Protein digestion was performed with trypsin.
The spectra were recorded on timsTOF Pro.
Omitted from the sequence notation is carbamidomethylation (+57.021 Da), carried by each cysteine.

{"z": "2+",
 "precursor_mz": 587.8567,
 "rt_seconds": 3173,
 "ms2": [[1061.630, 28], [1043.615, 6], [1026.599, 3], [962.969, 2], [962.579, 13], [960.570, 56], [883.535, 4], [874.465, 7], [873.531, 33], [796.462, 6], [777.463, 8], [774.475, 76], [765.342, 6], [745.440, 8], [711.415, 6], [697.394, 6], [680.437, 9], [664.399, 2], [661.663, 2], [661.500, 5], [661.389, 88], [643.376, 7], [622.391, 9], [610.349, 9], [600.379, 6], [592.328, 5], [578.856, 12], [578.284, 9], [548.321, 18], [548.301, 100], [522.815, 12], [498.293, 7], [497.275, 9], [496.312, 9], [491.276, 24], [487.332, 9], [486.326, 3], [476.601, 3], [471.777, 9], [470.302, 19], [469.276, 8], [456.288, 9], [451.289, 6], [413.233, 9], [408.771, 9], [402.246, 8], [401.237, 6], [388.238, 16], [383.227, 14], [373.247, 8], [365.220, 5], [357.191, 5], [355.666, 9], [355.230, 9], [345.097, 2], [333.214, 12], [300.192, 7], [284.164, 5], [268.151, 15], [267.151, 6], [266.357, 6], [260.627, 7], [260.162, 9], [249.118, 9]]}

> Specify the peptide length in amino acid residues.
Residue count: 12.

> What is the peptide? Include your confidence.
ITSVLIGASSVK, 0.99

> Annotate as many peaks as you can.
333.214 = y3, 491.276 = y5, 548.301 = y6, 661.389 = y7, 774.475 = y8, 873.531 = y9, 960.570 = y10, 1061.630 = y11, 401.237 = b4, 643.376 = y7-H2O, 471.777 = y10-H2O++, 1043.615 = y11-H2O, 284.164 = b3-H2O, 383.227 = b4-H2O, 496.312 = b5-H2O, 373.247 = a4, 578.856 = parent-H2O++, 300.192 = internal-SVL, 355.230 = internal-LIGA

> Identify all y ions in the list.
y3, y5, y6, y7, y8, y9, y10 and y11.

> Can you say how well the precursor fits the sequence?
The m/z calculates to 587.8557, so the error is +1.7 ppm.

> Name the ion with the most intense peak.
For m/z 548.301, the assignment is y6: the last 6 residues (GASSVK), charge 1+.

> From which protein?
L-glyceraldehyde 3-phosphate reductase (SAMN05444388_102538, A0A1M5JHH8), residues 280 to 291; the same sequence is also encoded elsewhere (other genes: 1).